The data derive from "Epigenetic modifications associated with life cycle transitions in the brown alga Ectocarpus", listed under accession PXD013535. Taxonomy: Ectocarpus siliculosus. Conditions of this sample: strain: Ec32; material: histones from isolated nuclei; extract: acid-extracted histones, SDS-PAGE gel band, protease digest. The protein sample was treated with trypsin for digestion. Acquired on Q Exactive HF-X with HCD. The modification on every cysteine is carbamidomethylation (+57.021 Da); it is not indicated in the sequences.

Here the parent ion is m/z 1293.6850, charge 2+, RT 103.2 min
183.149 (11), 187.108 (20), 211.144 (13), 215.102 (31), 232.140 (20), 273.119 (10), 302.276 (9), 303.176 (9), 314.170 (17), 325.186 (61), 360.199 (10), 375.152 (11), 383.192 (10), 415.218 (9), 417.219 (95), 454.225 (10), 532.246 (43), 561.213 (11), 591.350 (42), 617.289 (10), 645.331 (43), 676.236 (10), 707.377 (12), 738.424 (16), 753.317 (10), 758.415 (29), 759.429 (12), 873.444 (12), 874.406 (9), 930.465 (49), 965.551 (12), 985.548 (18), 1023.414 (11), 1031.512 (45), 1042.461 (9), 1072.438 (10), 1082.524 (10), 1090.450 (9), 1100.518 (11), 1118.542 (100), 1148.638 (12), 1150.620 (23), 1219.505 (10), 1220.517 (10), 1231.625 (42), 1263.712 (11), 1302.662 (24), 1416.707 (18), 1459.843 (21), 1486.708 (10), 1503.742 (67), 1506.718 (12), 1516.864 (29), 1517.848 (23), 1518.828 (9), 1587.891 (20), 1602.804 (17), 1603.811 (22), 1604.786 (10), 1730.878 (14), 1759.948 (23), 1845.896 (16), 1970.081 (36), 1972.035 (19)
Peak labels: int(PLN) = 325.186 | y5 = 591.350 | y20 = 1970.081 | y15 = 1516.864 | y11 = 1150.620 | y18 = 1759.948 | b16-H2O = 1603.811 | y14 = 1459.843 | y16 = 1587.891 | y20++ = 985.548 | y6 = 738.424 | y9 = 965.551 | y12 = 1263.712 | b16-NH3 = 1604.786 | b5 = 617.289 | int(PLGD) = 383.192
Candidate sequences:
1) EYPLNPLGDAGPVINAGGLFPYAIK | fairly high
Modifications: none | Monoisotopic mass: 2585.3530 Da | Precursor error: +1.0 ppm | Backbone bonds with an ion: 10 of 24 | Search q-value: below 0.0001 | Protein's organism: Ectocarpus siliculosus | Neutral mass: 2585.355 Da